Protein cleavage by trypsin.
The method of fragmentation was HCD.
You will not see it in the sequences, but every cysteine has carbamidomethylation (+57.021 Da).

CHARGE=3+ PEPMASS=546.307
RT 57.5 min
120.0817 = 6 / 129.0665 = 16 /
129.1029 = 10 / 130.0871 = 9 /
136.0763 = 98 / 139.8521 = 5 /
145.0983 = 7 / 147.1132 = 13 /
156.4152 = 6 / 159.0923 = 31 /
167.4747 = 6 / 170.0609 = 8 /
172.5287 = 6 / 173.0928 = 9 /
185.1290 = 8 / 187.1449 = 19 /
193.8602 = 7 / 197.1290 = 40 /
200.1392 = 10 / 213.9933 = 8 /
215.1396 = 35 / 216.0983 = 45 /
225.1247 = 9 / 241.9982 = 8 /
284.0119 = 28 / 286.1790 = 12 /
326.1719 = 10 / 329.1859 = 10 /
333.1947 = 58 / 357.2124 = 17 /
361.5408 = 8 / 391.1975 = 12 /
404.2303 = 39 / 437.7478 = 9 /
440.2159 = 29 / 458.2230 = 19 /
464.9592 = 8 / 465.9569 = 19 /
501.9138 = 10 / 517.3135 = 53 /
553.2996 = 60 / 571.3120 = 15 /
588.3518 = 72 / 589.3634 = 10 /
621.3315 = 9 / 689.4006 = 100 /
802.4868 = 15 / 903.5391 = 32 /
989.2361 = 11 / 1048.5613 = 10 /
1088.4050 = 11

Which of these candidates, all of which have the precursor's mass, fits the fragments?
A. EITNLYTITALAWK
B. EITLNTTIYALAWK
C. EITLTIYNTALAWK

A, which is EITNLYTITALAWK.

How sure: very high, 99%
Peak annotations:
- 129.1029: y1-H2O
- 130.0871: y1-NH3
- 136.0763: immonium Y
- 145.0983: int. TA-CO
- 147.1132: y1
- 159.0923: immonium W
- 173.0928: int. TA
- 185.1290: int. AL
- 215.1396: a2
- 216.0983: int. TN
- 225.1247: b2-H2O
- 286.1790: int. ITA
- 326.1719: b3-H2O
- 329.1859: int. ITN
- 333.1947: y2
- 357.2124: int. TALA
- 391.1975: int. NLY
- 404.2303: y3
- 440.2159: b4-H2O
- 458.2230: b4
- 517.3135: y4
- 553.2996: b5-H2O
- 571.3120: b5
- 588.3518: y5
- 689.4006: y6
- 802.4868: y7
- 903.5391: y8